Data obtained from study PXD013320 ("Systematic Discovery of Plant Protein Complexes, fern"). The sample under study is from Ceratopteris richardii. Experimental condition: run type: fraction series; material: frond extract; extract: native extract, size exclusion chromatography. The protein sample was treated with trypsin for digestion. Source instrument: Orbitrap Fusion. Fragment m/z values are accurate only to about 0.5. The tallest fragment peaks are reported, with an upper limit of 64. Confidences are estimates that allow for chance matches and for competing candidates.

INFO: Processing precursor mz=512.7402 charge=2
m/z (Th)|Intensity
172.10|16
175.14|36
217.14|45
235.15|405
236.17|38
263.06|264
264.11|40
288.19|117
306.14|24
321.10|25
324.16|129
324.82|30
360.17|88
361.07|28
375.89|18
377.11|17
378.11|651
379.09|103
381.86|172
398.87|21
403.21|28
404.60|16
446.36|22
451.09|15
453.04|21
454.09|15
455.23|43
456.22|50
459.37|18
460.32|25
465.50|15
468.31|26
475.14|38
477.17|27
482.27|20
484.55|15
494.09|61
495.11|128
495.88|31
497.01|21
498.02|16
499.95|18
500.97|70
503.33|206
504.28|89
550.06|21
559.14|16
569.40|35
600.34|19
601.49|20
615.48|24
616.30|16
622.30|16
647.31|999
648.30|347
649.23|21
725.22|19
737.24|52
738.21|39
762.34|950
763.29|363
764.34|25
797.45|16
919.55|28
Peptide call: DFDPFDLR, very high
Mods: none
Mass error: -0.3 ppm
Share of listed intensity explained: 76%
Protein match: Dual specificity protein phosphatase 4 (KP509_28G036700, A0A8T2RDT7)
Organism: Ceratopteris richardii
Neutral mass: 1023.466 Da
Order taken from the database: none
Fragment ions: 175.14 (y1), 288.19 (y2), 403.21 (y3), 647.31 (y5), 324.16 (y5^2), 762.34 (y6), 381.86 (y6^2), 455.23 (y7^2), 263.06 (b2), 378.11 (b3), 475.14 (b4), 737.24 (b6), 360.17 (b3-H2O), 235.15 (a2), 379.09 (b3 M+1), 648.30 (y5 M+1), 763.29 (y6 M+1)